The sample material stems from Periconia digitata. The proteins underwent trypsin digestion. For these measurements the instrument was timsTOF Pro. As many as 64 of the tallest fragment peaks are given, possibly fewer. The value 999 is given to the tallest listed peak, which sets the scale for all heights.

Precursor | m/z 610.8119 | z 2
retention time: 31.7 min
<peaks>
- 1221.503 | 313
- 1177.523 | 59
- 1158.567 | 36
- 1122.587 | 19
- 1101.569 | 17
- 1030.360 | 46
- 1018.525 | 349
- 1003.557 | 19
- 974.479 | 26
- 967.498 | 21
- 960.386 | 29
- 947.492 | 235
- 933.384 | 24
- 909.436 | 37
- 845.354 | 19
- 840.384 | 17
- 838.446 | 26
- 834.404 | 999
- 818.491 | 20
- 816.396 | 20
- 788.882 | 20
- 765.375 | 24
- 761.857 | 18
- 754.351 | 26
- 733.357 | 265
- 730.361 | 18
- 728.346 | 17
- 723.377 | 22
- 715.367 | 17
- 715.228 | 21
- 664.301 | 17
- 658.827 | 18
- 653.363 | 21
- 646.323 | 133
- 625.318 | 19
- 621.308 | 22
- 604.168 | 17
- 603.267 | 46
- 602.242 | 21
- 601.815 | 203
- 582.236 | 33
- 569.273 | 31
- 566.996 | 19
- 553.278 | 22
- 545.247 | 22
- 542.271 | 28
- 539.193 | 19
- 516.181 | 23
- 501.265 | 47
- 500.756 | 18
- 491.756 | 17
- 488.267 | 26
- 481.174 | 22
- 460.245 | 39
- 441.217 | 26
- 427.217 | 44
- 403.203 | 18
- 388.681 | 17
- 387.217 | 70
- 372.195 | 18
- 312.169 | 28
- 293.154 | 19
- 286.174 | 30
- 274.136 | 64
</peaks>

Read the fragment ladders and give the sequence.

For precursor m/z 610.8119 and charge 2+: neutral mass 1219.609 Da.

y ions in order from the C-terminus, measured from water plus a proton (19.018):
y? 460.245: +441.227 = an unresolved gap
y? 646.323: +186.078 = W
y? 733.357: +87.034 = S
y? 834.404: +101.047 = T
y? 947.492: +113.088 = L/I
y? 1018.525: +71.033 = A
Interval from the last y ion to the full peptide (MH+): 202.09 = maybe A + M, or T + T; order not shown

Series: b; read from: N-terminus; start: a proton (1.007):
b? 274.136: +273.129 = maybe C(+57.02) + L/I, or S + W; order not shown
b? 387.217: +113.081 = L/I
b? 488.267: +101.050 = T

Sequence with mass gaps: <202.09>ALTSW<441.227>. L is written for L/I.

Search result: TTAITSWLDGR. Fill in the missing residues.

- TT: calculated 202.095, observed 202.09
- LDGR: calculated 441.234, observed 441.227
Whole peptide: calculated 1219.620 Da, measured 1219.609.

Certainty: 0.99
Assigned peaks: y4+ (460.25), y5+ (646.32), y6+ (733.36), y7+ (834.40), y8+ (947.49), y9+ (1018.53), b3+ (274.14), b4+ (387.22), b5+ (488.27), y7-H2O+ (816.40), y9-H2O++ (500.76), y10-H2O+ (1101.57), precursor-H2O++ (601.82), internal TAI (286.17)